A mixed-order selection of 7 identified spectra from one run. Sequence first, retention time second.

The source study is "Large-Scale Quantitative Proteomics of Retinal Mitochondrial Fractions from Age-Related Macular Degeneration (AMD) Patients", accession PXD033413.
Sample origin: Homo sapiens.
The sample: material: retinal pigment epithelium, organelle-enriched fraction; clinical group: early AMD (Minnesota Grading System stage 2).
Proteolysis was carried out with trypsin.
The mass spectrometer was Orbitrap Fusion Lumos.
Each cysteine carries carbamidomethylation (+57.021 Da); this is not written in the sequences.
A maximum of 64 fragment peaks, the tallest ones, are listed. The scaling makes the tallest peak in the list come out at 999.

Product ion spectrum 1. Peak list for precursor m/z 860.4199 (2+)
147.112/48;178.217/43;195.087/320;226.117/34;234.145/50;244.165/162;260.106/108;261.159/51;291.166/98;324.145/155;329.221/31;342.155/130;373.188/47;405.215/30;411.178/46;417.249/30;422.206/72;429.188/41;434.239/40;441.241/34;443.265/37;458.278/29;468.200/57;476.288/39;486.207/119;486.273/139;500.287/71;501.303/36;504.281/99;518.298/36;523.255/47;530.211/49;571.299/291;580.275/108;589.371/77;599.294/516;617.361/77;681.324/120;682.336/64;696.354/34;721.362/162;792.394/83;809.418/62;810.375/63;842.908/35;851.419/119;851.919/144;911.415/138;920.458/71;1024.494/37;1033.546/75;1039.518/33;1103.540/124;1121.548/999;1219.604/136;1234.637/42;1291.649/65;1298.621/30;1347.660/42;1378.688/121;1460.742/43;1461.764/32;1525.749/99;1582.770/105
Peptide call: HGFSGIPITETGTMGSK (very strong, 99%)
Fragment annotation: y1 = 147.11, y2 = 234.15, y3 = 291.17, y4 = 422.21, y5 = 523.26, y6 = 580.28, y7 = 681.32, y8 = 810.38, y9 = 911.42, y10 = 1024.49, y11 = 1121.55, y12 = 1234.64, y13 = 1291.65, y14 = 1378.69, y15 = 1525.75, y16 = 1582.77, b2 = 195.09, b3 = 342.16, b4 = 429.19, b5 = 486.21, b6 = 599.29, b7 = 696.35, b8 = 809.42, b8++ = 405.22, b10 = 1039.52, b13 = 1298.62, y11-H2O = 1103.54, b3-H2O = 324.15, b4-H2O = 411.18, b5-H2O = 468.20, a6 = 571.30, parent-H2O++ = 851.42, parent-NH3++ = 851.92
RT (min): 60.4

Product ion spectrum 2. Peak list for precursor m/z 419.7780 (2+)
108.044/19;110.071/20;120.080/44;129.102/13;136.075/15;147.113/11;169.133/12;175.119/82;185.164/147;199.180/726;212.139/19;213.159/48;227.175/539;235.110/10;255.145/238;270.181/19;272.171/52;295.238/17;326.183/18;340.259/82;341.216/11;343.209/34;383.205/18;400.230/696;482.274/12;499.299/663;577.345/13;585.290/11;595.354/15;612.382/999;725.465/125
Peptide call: LLLVGAPR (very strong, 99%)
Fragment annotation: y1 = 175.12, y2 = 272.17, y3 = 343.21, y4 = 400.23, y5 = 499.30, y6 = 612.38, y7 = 725.47, b2 = 227.18, b3 = 340.26, y2-NH3 = 255.15, y3-NH3 = 326.18, y4-NH3 = 383.21, y5-NH3 = 482.27, y6-NH3 = 595.35, a2 = 199.18, internal LV-CO = 185.16, internal LV = 213.16, internal LVG = 270.18, internal LVGA = 341.22
RT (min): 61.4

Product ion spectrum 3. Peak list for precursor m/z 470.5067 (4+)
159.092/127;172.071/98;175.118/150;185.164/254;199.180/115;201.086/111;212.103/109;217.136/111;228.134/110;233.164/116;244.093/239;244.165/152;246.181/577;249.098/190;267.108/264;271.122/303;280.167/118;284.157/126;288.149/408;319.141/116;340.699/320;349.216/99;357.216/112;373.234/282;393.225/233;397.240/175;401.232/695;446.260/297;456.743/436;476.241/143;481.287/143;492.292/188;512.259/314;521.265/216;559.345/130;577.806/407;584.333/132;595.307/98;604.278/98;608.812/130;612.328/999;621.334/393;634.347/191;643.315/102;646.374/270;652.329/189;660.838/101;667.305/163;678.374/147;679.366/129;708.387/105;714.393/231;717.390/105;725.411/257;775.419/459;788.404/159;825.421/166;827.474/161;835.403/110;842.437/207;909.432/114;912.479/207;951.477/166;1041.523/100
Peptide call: MRLPNLLEHESLAEVK (very strong, 99%)
Fragment annotation: y2 = 246.18, y4 = 446.26, y5 = 559.35, y6 = 646.37, y7 = 775.42, y8 = 912.48, y8++ = 456.74, y9 = 1041.52, y9++ = 521.27, y10++ = 577.81, y11++ = 634.35, b2 = 288.15, b3 = 401.23, b5 = 612.33, b6 = 725.41, b11++ = 660.84, y3-H2O = 357.22, y9-H2O++ = 512.26, b2-NH3 = 271.12, b5-NH3 = 595.31, b6-NH3 = 708.39, b10-NH3++ = 608.81, b11-NH3++ = 652.33, a3 = 373.23, a5 = 584.33, internal AE = 201.09, internal PN = 212.10, internal NL = 228.13, internal EH-H2O = 249.10, internal EH = 267.11, internal RLPN = 481.29
RT (min): 80.0

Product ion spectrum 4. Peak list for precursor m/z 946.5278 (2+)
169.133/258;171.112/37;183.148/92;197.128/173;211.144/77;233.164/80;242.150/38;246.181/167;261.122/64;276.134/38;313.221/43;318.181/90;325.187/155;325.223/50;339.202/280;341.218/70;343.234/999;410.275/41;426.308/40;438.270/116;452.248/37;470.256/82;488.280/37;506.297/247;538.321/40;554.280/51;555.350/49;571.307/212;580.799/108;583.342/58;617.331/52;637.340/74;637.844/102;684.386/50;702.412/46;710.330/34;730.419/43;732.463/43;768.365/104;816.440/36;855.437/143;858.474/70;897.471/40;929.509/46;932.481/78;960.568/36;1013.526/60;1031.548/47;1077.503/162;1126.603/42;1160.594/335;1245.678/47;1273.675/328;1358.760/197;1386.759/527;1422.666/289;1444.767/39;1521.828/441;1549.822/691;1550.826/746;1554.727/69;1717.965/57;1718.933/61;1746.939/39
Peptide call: FLGLTERDVELLYPVK (very strong, 99%)
Fragment annotation: y2 = 246.18, y3 = 343.23, y4 = 506.30, y6 = 732.46, y8 = 960.57, b3 = 318.18, b8 = 932.48, b9 = 1031.55, b10 = 1160.59, b10++ = 580.80, b11 = 1273.68, b11++ = 637.34, b12 = 1386.76, b13 = 1549.82, y3-H2O = 325.22, y12-NH3 = 1444.77, a2 = 233.16, a11 = 1245.68, a12 = 1358.76, a13 = 1521.83, internal PV-CO = 169.13, internal LG = 171.11, internal PV = 197.13, internal YP = 261.12, b11++ M+1 = 637.84, b13 M+1 = 1550.83
RT (min): 122.8

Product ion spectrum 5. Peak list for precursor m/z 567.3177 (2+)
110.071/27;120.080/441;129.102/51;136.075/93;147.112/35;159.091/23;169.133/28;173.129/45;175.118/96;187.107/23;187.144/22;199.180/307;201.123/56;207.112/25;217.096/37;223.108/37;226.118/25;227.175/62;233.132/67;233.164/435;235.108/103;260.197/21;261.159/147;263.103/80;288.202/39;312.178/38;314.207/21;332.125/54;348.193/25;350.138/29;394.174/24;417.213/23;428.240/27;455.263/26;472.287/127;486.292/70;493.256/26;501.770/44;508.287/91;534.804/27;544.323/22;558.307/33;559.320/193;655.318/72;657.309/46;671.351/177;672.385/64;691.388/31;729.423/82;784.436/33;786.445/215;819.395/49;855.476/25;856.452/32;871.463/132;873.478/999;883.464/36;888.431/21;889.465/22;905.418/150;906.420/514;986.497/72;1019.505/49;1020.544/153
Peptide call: IFSGGLSPSLR (very strong, 99%)
Fragment annotation: y1 = 175.12, y2 = 288.20, y4 = 472.29, y5 = 559.32, y7 = 729.42, y8 = 786.45, y9 = 873.48, y10 = 1020.54, b2 = 261.16, b3 = 348.19, y4-NH3 = 455.26, y9-NH3 = 856.45, y9-H2O++ = 428.24, y10-H2O++ = 501.77, a2 = 233.16, internal LS-CO = 173.13, internal LS = 201.12, internal FS-CO = 207.11, internal FS-H2O = 217.10, internal FS = 235.11, imm. F = 120.08
RT (min): 66.1

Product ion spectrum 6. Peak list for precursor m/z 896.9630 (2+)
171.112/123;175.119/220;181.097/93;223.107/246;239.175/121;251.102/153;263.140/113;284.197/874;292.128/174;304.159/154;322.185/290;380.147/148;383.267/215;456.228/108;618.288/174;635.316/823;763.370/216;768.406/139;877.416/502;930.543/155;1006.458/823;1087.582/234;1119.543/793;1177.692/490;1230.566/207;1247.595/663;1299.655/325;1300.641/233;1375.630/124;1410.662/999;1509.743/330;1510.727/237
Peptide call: GLIVYQLENQPSEFR (very strong, 99%)
Fragment annotation: y1 = 175.12, y2 = 322.19, y5 = 635.32, y6 = 763.37, y7 = 877.42, y8 = 1006.46, y9 = 1119.54, y10 = 1247.60, y11 = 1410.66, y12 = 1509.74, b2 = 171.11, b3 = 284.20, b4 = 383.27, y5-NH3 = 618.29, y10-NH3 = 1230.57, internal VY = 263.14, internal YQ = 292.13
RT (min): 97.9

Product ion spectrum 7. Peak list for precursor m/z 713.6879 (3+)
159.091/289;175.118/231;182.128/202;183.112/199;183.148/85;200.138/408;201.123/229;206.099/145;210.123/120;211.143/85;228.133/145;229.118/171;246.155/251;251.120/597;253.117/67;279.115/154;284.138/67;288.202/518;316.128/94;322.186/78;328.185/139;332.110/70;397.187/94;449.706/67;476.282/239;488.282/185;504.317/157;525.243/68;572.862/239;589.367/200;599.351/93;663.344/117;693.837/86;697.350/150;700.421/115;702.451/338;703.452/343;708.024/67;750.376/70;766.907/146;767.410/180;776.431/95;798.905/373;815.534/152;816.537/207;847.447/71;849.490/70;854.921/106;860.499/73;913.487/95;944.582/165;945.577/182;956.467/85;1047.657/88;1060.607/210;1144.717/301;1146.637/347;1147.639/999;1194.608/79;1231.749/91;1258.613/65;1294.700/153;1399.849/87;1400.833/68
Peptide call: QVWEPLQDTEHLIM[Oxidation]DLR (very strong, 99%)
Fragment annotation: y1 = 175.12, y2 = 288.20, y5 = 663.34, y6 = 776.43, y7 = 913.49, y10 = 1258.61, y11++ = 693.84, y12++ = 750.38, y13++ = 798.91, y15++ = 956.47, b2 = 228.13, y5-CH4SO = 599.35, y7-CH4SO = 849.49, y10-CH4SO = 1194.61, y13-CH4SO++ = 766.91, y14-NH3++ = 854.92, b2-H2O = 210.12, b3-NH3 = 397.19, b4-H2O = 525.24, a2 = 200.14, imm. W = 159.09, y13-CH4SO++ M+1 = 767.41
Probable second peptide in the scan: MFSDEILLSLTR [z=2] - b2 = 279.12, y4 = 476.28, y5 = 589.37, y6 = 702.45, y7 = 815.53, y10 = 1146.64
RT (min): 137.9